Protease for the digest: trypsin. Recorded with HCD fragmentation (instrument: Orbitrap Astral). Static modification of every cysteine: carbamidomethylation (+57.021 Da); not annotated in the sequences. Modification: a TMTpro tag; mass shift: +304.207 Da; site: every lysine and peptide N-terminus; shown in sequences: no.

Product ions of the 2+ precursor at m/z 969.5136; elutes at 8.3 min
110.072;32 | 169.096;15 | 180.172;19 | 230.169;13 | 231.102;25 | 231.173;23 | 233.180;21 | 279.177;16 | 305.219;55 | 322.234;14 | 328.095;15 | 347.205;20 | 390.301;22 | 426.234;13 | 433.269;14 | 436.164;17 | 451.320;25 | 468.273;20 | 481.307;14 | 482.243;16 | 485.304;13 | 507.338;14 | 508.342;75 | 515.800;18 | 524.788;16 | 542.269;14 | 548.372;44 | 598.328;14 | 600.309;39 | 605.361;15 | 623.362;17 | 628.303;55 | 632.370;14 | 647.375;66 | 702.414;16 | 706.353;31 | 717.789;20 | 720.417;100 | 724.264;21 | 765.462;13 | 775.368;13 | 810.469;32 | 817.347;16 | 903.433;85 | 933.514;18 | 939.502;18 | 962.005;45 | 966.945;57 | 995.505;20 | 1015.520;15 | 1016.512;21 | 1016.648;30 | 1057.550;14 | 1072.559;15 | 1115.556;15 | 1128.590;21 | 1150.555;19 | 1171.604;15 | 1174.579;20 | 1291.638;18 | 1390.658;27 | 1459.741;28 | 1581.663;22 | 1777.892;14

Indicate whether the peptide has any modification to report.
Modified: yes (deamidation on N9).

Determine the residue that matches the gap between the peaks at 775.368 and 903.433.
The gap is 128.065, which matches glutamine (Q), residue mass 128.059.

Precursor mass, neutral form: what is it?
Mass (neutral) 1937.013 Da, computed as (m/z − 1.00728) × 2.

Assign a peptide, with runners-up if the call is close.
YCFQITTPN(deam)GK (prob. 0.99)

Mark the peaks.
436.164 -> internal CFQ, 451.320 -> y1, 468.273 -> b1, 508.342 -> y2, 600.309 -> a2, 623.362 -> y3, 628.303 -> b2, 720.417 -> y4, 775.368 -> b3, 903.433 -> b4, 1016.512 -> b5

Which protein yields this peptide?
DCC-interacting protein 13-beta (APPL2, Q8NEU8), residues 340 to 350.

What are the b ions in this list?
b1, b2, b3, b4 and b5.